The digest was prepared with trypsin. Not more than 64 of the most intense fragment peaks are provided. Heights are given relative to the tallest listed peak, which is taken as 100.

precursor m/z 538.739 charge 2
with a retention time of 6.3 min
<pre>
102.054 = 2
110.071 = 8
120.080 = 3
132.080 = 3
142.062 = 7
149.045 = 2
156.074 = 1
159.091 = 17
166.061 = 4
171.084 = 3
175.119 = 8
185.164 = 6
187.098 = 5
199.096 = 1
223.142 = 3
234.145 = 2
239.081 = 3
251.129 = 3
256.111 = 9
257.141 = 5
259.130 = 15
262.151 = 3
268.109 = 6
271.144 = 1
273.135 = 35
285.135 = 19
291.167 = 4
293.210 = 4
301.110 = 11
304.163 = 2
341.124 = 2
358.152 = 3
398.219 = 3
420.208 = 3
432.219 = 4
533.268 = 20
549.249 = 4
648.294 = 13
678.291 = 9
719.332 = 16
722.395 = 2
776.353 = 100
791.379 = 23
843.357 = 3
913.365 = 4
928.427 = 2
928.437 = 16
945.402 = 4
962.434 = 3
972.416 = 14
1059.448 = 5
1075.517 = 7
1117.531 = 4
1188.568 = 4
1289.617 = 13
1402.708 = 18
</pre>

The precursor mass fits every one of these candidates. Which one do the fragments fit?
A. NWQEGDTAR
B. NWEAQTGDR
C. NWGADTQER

Answer: C

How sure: 0.99
Identified fragments: 102.05 = imm(E); 159.09 = imm(W); 175.12 = y(1); 273.14 = a(2); 304.16 = y(2); 341.12 = b(3)-NH3; 358.15 = b(3); 432.22 = y(3); 533.27 = y(4); 648.29 = y(5); 719.33 = y(6); 776.35 = y(7); 945.40 = y(8)-NH3; 962.43 = y(8)
Probably mixed in: FHIEEEGSK (2+), giving 234.15 = y(2); 285.14 = b(2); 291.17 = y(3); 398.22 = b(3); 420.21 = y(4); 549.25 = y(5); 678.29 = y(6); 791.38 = y(7); 928.44 = y(8)